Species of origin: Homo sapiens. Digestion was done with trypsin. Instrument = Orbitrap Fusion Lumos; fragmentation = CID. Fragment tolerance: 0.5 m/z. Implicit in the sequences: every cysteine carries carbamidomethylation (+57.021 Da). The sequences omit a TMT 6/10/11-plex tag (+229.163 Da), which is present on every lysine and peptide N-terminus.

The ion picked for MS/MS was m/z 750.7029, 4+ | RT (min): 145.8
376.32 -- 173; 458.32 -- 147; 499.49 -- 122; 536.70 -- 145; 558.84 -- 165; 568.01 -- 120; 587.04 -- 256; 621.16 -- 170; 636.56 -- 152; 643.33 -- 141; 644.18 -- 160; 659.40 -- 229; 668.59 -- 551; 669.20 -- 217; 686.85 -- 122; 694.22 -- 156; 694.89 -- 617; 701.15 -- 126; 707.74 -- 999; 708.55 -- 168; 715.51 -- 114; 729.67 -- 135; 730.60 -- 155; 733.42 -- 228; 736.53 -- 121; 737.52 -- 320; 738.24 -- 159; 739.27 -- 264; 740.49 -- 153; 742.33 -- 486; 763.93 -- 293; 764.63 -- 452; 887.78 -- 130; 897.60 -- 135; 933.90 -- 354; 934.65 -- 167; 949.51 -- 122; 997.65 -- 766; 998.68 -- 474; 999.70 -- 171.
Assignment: KEILETIQLPLEHPELLSLGLR (90%)
Elemental formula: C132[13C]8H237N31[15N]2O38; Matched intensity: 46%; Bonds covered: 8 of 21; Protein's organism: Homo sapiens; Stretches of unproven order: K1-L4, E5-T6, P10-E12, P14-S18, L19-R22
Ions assigned: 458.32 is y4 | 997.65 is y9 | 499.49 is y9^2 | 568.01 is y10^2 | 737.52 is y13^2 | 686.85 is y18^3 | 587.04 is b6^2 | 643.33 is b7^2 | 707.74 is b8^2 | 763.93 is b9^2 | 933.90 is b12^2 | 668.59 is b13^3 | 998.68 is y9 13C